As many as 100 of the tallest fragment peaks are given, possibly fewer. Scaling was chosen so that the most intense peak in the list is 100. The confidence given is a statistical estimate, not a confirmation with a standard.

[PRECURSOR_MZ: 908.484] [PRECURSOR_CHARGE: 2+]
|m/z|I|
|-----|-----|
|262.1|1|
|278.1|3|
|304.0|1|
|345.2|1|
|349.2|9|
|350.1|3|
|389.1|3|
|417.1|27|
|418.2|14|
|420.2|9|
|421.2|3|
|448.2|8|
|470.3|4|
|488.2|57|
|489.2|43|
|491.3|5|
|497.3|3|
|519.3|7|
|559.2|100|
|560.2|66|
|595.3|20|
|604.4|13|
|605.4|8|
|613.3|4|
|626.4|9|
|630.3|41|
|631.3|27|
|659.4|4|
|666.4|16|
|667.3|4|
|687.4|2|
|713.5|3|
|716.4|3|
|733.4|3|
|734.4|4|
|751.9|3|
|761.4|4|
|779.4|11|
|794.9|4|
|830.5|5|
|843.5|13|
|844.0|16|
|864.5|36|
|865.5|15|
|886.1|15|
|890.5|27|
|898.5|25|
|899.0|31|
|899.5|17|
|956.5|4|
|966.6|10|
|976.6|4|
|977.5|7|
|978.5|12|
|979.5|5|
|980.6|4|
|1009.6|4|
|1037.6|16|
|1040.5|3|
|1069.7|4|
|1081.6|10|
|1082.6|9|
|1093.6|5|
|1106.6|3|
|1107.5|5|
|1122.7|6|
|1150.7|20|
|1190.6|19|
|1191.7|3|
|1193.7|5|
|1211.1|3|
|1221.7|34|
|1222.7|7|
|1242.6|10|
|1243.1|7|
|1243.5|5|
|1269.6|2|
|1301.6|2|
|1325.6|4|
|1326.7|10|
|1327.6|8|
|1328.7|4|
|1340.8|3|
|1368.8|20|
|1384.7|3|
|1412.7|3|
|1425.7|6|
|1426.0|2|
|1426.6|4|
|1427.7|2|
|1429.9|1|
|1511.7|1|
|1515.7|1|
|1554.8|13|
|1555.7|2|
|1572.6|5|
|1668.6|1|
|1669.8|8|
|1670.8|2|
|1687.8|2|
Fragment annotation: b12 at 1221.7; parent-H2O^2 at 899.0; b11 at 1150.7; y5 at 595.3; b13 at 1368.8; y12 at 1190.6; b10 at 1037.6; y6 at 666.4; b15 at 1554.8; y7 at 779.4; b9 at 966.6; b5 at 626.4; b16 at 1669.8; y4 at 448.2; b12 M+1 at 1222.7; a11 at 1122.7; y16^2 at 830.5; y11 at 1093.6; a12 at 1193.7; y7-H2O at 761.4; a10 at 1009.6; y6 M+1 at 667.3; b4 at 497.3; y12 M+1 at 1191.7; a13 at 1340.8; b15 M+1 at 1555.7; y13-H2O at 1301.6; b16 M+1 at 1670.8; y2 at 262.1
Proposed sequence: RIINEPTAAALAFGEDK
Match confidence: 99%
Modifications: none; Elemental formula: C80H130N22O26; Monoisotopic mass: 1814.9527 Da; Cleavages seen: 11 of 16; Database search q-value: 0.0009; Protein: Chaperone protein DnaK (dnaK, A0A1E7YMD0); Species: Acidithiobacillus caldus

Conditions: Sampled organism(s): Acidithiobacillus caldus. Part of a biomining project studying planktonic and mineral-attached (biofilm) cells of acidophilic bacteria during chalcopyrite bioleaching, alone or in combinations and inoculation orders. This dataset holds proteomes of planktonic Acidithiobacillus caldus cells. The sample: material: planktonic cells. The protease here was trypsin. MS/MS acquired on LTQ Orbitrap Elite. MS2 resolution: low (0.5 m/z tolerance).